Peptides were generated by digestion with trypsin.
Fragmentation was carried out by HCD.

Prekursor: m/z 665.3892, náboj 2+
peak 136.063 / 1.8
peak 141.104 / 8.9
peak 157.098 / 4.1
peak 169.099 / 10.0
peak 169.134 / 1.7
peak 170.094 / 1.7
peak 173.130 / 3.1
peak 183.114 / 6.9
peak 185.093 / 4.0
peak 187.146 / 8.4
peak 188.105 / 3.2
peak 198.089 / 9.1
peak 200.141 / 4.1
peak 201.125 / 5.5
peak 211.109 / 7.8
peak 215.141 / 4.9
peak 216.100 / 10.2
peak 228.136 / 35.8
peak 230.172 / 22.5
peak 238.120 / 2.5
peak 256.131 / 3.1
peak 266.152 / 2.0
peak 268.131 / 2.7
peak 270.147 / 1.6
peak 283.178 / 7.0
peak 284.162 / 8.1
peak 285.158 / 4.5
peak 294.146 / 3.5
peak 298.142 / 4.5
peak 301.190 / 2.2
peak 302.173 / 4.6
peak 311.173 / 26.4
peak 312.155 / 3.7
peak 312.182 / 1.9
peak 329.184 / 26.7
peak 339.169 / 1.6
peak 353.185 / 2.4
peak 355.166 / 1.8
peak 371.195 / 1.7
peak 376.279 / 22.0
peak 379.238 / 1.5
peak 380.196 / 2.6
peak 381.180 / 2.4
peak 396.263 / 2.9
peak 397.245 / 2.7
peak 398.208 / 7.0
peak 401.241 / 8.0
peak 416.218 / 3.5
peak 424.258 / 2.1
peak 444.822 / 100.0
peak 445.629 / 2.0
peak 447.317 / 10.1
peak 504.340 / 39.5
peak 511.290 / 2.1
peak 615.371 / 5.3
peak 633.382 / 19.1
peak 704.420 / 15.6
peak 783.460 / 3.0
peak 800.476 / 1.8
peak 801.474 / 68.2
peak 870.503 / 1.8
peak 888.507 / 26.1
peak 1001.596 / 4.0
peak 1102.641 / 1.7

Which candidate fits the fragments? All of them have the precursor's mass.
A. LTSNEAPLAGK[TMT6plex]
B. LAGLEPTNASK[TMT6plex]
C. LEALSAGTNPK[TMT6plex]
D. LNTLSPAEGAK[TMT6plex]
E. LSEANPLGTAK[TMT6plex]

Answer: D, LNTLSPAEGAK[TMT6plex]. b and y ions matched in the spectrum: 5 for A, 1 for B, 1 for C, 12 for D and 3 for E.

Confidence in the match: 0.99
Fragment annotation: 141.104 internal PA-28; 157.098 internal SP-28; 169.099 internal PA; 173.130 internal LS-28; 183.114 internal LS-18; 185.093 internal SP; 187.146 internal TL-28; 188.105 internal NT-28; 198.089 internal NT-18; 200.141 a2; 201.125 internal LS; 211.109 b2-17; 215.141 internal TL; 216.100 internal NT; 228.136 b2; 230.172 tag ion; 238.120 internal SPA-18; 256.131 internal SPA; 284.162 internal TLS-18; 298.142 internal PAE; 301.190 a3; 302.173 internal TLS; 311.173 b3-18; 312.155 b3-17; 329.184 b3; 355.166 internal PAEG; 376.279 y1; 401.241 y6(2+); 416.218 internal NTLS; 424.258 b4-18; 447.317 y2; 504.340 y3; 511.290 b5-18; 615.371 y4-18; 633.382 y4; 704.420 y5; 783.460 y6-18; 801.474 y6; 870.503 y7-18; 888.507 y7; 1001.596 y8; 1102.641 y9